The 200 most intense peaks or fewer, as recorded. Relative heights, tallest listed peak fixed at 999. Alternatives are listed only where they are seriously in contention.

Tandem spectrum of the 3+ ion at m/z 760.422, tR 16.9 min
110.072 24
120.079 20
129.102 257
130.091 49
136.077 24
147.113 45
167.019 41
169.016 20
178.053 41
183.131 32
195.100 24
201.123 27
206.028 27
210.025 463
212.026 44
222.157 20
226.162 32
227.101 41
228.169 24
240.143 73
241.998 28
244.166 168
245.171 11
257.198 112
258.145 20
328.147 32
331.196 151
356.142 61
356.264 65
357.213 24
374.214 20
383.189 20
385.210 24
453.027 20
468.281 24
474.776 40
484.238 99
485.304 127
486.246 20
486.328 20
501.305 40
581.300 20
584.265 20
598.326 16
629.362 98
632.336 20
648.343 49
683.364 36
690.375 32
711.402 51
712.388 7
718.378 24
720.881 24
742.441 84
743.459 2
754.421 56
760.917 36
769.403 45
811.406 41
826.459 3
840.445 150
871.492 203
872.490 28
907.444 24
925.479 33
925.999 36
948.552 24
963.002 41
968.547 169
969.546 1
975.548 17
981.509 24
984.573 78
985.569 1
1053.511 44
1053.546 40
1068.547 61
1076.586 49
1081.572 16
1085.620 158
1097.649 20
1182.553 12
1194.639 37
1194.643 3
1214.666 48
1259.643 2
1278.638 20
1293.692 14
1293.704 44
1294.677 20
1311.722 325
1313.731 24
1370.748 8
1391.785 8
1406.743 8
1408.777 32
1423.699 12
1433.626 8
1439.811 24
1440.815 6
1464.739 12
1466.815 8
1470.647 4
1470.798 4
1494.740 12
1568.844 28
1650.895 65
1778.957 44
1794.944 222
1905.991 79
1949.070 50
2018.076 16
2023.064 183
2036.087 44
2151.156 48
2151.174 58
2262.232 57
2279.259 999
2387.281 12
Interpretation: KKVEPEEKPETIEIQAVSPK
Confidence: near certain, 99%
Modifications: none
Formula: C101H171N25O34
Intensity explained: 69%
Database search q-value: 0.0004
Precursor neutral mass: 2278.244 Da
Stretches of unproven order: P5-E6, A16-V17
Ion assignments:
147.113: y1+
244.166: y2+
331.196: y3+
501.305: y5+
629.362: y6+
742.441: y7+
871.492: y8+
984.573: y9+
1085.620: y10+
1214.666: y11+
1311.722: y12+
1439.811: y13+
1568.844: y14+
1794.944: y16+
2023.064: y18+
2151.156: y19+
257.198: b2+
129.102: b2++
356.264: b3+
485.304: b4+
711.402: b6+
840.445: b7+
968.547: b8+
1194.639: b10+
648.343: b11++
1408.777: b12+
769.403: b13++
1650.895: b14+
1778.957: b15+
1949.070: b17+
2036.087: b18+
1293.704: y12-H2O+
1294.677: y12-NH3+
1905.991: y17-H2O+
468.281: b4-NH3+
1278.638: b11-NH3+
2018.076: b18-H2O+
754.421: precursor-H2O+++
2279.259: precursor+
227.101: int EP
228.169: int KV
258.145: int EK
356.142: int EPE
357.213: int KVE
484.238: int PEEK
683.364: int PETIEI
245.171: y2+ isotope
872.490: y8+ isotope
969.546: b8+ isotope
985.569: y9+ isotope
1440.815: y13+ isotope

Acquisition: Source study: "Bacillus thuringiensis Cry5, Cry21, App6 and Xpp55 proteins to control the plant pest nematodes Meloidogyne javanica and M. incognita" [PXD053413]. Sample: Bacillus thuringiensis. Digestion was done with trypsin. Note that the instrument was TripleTOF 6600.